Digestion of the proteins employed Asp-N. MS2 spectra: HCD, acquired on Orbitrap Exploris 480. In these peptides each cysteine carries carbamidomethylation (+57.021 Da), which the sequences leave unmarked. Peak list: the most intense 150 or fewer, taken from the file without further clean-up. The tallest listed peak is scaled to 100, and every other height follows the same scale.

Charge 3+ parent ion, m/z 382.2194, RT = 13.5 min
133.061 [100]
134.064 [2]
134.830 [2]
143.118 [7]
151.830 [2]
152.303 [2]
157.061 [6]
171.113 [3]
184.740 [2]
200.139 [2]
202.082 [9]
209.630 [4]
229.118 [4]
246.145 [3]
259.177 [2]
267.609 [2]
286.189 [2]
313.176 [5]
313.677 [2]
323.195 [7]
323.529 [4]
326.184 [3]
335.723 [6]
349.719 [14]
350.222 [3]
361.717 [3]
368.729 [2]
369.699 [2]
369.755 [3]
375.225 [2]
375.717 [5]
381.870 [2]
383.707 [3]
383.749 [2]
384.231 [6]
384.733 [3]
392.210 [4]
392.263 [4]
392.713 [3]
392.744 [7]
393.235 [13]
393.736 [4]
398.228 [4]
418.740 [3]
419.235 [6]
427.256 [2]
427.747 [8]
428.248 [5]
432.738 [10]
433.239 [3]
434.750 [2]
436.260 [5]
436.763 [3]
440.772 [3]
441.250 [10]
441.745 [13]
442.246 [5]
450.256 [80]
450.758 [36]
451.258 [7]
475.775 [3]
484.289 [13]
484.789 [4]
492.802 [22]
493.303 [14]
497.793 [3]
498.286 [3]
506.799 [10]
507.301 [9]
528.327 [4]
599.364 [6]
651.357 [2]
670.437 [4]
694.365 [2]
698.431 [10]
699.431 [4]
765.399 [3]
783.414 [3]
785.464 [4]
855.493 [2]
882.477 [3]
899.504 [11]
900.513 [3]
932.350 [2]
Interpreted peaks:
133.061	y1
134.064	y1+i
143.118	int(AV-CO)
171.113	int(AV)
200.139	int(KA)
202.082	int(SN)
229.118	y2-NH3
246.145	y2
349.719	b6(2+)
350.222	b6(2+)+i
384.231	b7-H2O(2+)
384.733	b7-H2O(2+)+i
393.235	b7(2+)
393.736	b7(2+)+i
441.250	b8-H2O(2+)
441.745	b8-NH3(2+)
442.246	b8-NH3(2+)+i
450.256	b8(2+)
450.758	b8(2+)+i
451.258	b8(2+)+2i
497.793	b9-H2O(2+)
498.286	b9-NH3(2+)
506.799	b9(2+)
507.301	b9(2+)+i
528.327	b4
599.364	b5
670.437	a6
698.431	b6
699.431	b6+i
785.464	b7
882.477	b8-NH3
899.504	b8
900.513	b8+i
Best match: DRKKAVSNIN
How sure: high
Also possible: none close
Molecular formula: C47H85N17O16 | Precursor mass error: +0.3 ppm | Bonds covered: 6 of 9 | Termini: one end was not made by the enzyme | Residues whose order the peaks leave open: D1-K4